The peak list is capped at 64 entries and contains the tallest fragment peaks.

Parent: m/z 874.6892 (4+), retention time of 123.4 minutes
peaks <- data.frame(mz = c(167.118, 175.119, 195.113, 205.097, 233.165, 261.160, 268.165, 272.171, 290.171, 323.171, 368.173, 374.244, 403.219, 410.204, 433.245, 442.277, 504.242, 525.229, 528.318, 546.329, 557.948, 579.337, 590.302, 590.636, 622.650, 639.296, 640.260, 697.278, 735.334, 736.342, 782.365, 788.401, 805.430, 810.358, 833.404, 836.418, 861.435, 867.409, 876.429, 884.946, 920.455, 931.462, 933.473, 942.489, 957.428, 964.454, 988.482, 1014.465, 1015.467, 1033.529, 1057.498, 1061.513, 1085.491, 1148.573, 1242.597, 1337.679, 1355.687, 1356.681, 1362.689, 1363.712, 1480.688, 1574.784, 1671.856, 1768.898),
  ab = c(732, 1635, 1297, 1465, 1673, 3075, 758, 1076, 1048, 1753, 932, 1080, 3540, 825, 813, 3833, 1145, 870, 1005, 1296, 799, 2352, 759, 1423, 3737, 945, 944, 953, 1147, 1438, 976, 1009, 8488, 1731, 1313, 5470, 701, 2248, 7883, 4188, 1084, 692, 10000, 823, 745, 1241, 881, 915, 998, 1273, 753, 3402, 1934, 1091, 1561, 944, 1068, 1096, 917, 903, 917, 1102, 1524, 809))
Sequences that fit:
- FLLATPPQSDDGLFGAPPPPDTLDIDPEHPVAR | confident, 99%
Chemical formula: C159H239N39O50 | Calculated mass: 3494.7358 Da | Precursor error: -2.3 ppm | Matched intensity: 75% | Bonds covered: 17 of 32 | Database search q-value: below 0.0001 | Source protein: DNA polymerase III, delta prime subunit, putative (SPO2741, Q5LPV8) | Residues: 66-98 | Protein's organism: Ruegeria pomeroyi
Assignments:
ion	m/z
y_1	175.119
y_4	442.277
y_5	579.337
y_5²⁺	290.171
y_7	805.430
y_7²⁺	403.219
y_8	920.455
y_9	1033.529
y_10	1148.573
y_12	1362.689
y_14	1574.784
y_15²⁺	836.418
y_15³⁺	557.948
y_16	1768.898
y_16²⁺	884.946
y_16³⁺	590.302
y_17²⁺	933.473
y_17³⁺	622.650
b_2	261.160
b_3	374.244
b_5	546.329
b_12	1242.597
b_13	1355.687
y_7-NH3	788.401
y_16-NH3²⁺	876.429
b_5-H2O	528.318
b_13-H2O	1337.679
a_2	233.165
internal PP-CO	167.118
internal PP	195.113
internal FG	205.097
internal PVA	268.165
internal PPQ	323.171
internal PPQS	410.204
internal PPPPD	504.242
internal PPQSD	525.229
internal PPDTLD	639.296
internal PPQSDD	640.260
y_16³⁺ M+1	590.636
b_13 M+1	1356.681

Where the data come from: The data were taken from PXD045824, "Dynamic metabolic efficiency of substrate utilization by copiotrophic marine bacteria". Species listed for the study: Alteromonas macleodii and Ruegeria pomeroyi DSS-3. Protein cleavage by trypsin. Acquisition instrument: Orbitrap Fusion.